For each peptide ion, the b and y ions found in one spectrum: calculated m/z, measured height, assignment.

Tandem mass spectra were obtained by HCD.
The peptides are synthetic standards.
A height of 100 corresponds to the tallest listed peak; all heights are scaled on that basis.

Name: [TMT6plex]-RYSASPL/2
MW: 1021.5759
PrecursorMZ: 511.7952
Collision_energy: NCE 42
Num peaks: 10
132.102 2 y1
229.155 100 y2
316.187 6 y3
354.206 7 b4^2
386.271 11 b1
397.722 15 b5^2
446.248 6 b6^2
636.367 6 b3
707.404 8 b4
794.436 11 b5

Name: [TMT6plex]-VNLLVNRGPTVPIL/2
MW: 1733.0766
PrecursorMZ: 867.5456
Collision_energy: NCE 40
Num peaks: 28
245.186 26 y2
329.239 94 b1
342.239 52 y3
441.307 5 y4
443.282 100 b2
519.835 23 b7^2
548.345 10 b8^2
556.366 88 b3
596.872 4 b9^2
639.408 2 y6
647.396 52 b10^2
669.450 93 b4
696.429 5 y7
696.930 22 b11^2
745.456 11 b12^2
768.518 54 b5
801.998 6 b13^2
852.530 6 y8
882.561 22 b6
966.573 9 y9
1038.662 5 b7
1065.641 16 y10
1095.684 2 b8
1178.726 19 y11
1291.810 8 y12
1293.784 9 b10
1392.852 7 b11
1405.853 28 y13

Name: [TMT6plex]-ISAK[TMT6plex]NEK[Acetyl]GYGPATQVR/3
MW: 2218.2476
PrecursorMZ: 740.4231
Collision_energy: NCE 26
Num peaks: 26
175.119 64 y1
274.187 7 y2
336.195 4 y6^2
343.254 55 b1
402.246 4 y3
429.794 31 b4^2
430.286 22 b2
486.816 19 b5^2
501.323 8 b3
503.294 6 y4
551.337 88 b6^2
636.390 100 b7^2
664.901 47 b8^2
671.383 24 y6
728.405 37 y7
746.432 70 b9^2
774.943 55 b10^2
859.973 8 y13^2
891.468 9 y8
895.492 7 y14^2
909.512 7 b13^2
939.008 33 y15^2
948.490 32 y9
973.541 12 b14^2
1118.595 15 y10
1361.681 5 y12